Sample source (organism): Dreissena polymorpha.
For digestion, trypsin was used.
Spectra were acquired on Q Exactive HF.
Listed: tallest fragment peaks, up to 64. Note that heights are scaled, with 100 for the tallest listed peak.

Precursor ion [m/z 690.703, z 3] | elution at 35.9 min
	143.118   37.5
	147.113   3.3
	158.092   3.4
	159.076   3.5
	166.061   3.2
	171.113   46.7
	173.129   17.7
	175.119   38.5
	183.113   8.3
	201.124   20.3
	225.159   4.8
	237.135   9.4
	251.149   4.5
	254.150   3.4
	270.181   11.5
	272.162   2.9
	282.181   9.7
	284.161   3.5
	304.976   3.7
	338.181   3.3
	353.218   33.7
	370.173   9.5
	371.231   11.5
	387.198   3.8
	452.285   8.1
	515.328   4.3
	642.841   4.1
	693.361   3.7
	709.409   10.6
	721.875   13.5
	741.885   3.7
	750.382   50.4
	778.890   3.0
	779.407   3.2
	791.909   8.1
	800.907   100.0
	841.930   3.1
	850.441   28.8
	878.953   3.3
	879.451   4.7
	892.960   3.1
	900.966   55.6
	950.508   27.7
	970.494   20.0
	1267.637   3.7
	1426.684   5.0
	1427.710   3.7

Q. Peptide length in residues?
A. It has 21 residues.

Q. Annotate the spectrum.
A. 175.119 -> y1 +R; 387.198 -> y3 +PD; 970.494 -> y9; 642.841 -> y12^2 +GTR; 693.361 -> y13^2 +T; 721.875 -> y14^2 +G; 750.382 -> y15^2 +G; 800.907 -> y16^2 +T; 850.441 -> y17^2 +V; 900.966 -> y18^2 +T; 950.508 -> y19^2 +V; 171.113 -> b2 +AV; 270.181 -> b3 +V; 371.231 -> b4 +T; 158.092 -> y1-NH3; 370.173 -> y3-NH3; 1267.637 -> y12-NH3; 791.909 -> y16-H2O^2; 841.930 -> y17-NH3^2; 353.218 -> b4-H2O; 452.285 -> b5-H2O; 143.118 -> a2; 159.076 -> TG internal; 173.129 -> VT-CO internal; 183.113 -> VT-H2O internal; 201.124 -> VT internal

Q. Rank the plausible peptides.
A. AVVTVTGGTGTRPVQTGTPDR (99%)